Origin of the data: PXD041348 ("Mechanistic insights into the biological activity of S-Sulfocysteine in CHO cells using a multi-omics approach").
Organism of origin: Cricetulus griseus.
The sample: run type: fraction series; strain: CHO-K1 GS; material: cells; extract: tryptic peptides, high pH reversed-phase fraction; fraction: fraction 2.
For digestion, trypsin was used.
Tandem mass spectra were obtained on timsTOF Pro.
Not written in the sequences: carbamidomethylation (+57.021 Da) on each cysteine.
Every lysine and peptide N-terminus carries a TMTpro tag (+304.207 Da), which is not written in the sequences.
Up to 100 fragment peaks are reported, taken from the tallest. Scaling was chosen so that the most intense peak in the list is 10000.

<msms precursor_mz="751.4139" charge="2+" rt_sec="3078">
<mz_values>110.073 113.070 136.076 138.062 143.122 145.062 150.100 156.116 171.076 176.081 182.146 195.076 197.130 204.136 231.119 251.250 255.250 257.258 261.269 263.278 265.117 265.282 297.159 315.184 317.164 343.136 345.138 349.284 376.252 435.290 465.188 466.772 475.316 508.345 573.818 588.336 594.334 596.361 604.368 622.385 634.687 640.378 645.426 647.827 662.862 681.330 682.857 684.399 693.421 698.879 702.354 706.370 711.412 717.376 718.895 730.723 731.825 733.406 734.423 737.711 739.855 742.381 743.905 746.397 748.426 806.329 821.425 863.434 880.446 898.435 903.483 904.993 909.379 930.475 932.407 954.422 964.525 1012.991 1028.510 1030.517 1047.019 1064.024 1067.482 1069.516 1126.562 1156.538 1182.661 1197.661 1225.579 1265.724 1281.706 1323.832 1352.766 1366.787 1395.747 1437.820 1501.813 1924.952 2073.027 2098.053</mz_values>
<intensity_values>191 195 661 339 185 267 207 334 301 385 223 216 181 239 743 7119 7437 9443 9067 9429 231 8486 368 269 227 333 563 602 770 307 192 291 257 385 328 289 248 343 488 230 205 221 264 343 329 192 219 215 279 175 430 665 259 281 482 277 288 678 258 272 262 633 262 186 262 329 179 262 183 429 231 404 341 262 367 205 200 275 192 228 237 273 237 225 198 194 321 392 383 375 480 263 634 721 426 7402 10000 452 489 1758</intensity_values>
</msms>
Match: AVEEM[Oxidation]NGK
Match probability: 90%
Close rivals: none found
Mods: oxidation on M5; Mass error: +1.9 ppm; Precursor neutral mass: 1500.813 Da; Stretches of unproven order: G7-K8
What each peak is: 376.252 [b1], 475.316 [b2], 508.345 [y2], 604.368 [b3], 622.385 [y3], 733.406 [b4], 880.446 [b5], 1126.562 [y7], 1501.813 [p]